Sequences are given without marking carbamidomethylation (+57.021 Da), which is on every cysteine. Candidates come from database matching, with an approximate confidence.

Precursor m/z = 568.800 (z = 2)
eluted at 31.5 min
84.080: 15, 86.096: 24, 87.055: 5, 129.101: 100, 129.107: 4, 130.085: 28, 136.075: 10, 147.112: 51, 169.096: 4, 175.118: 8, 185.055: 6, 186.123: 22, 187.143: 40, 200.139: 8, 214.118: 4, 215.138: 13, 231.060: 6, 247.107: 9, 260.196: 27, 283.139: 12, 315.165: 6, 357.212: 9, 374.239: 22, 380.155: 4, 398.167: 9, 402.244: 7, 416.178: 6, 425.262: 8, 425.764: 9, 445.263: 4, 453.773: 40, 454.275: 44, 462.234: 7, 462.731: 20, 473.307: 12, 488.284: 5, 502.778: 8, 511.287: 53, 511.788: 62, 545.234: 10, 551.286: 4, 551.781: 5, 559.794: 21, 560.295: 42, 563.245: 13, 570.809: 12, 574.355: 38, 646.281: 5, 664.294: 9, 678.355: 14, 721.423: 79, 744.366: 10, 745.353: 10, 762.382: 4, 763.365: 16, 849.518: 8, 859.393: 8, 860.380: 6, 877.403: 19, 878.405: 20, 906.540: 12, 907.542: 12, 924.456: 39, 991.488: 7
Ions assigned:
147.112  y1
260.196  y2
374.239  y3
473.307  y4
574.355  y5
721.423  y6
849.518  y7
425.262  y7^2
906.540  y8
453.773  y8^2
511.287  y9^2
231.060  b2
416.178  b4
563.245  b5
664.294  b6
763.365  b7
877.403  b8
129.101  y1-18
130.085  y1-17
357.212  y3-17
445.263  y8-17^2
502.778  y9-17^2
398.167  b4-18
545.234  b5-18
646.281  b6-18
745.353  b7-18
859.393  b8-18
860.380  b8-17
559.794  precursor-18^2
186.123  GK internal
214.118  VN internal
315.165  TVN internal
462.234  FTVN internal
84.080  immonium K-17
86.096  immonium L/I
87.055  immonium N
425.764  y7^2+i
454.275  y8^2+i
511.788  y9^2+i
878.405  b8+i
907.542  y8+i
Sequence: DN(deam)GKFTVNIK
Match confidence: 99%
Modified residues: deamidation on N2
Bond coverage: 9 of 9
Neutral mass: 1135.585 Da

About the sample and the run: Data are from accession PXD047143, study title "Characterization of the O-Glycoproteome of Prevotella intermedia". The material is from Prevotella intermedia ATCC 25611 = DSM 20706. Recorded for this sample: strain: ATCC 25611. Proteins were subjected to digestion with trypsin. Instrument used: Orbitrap Fusion Lumos.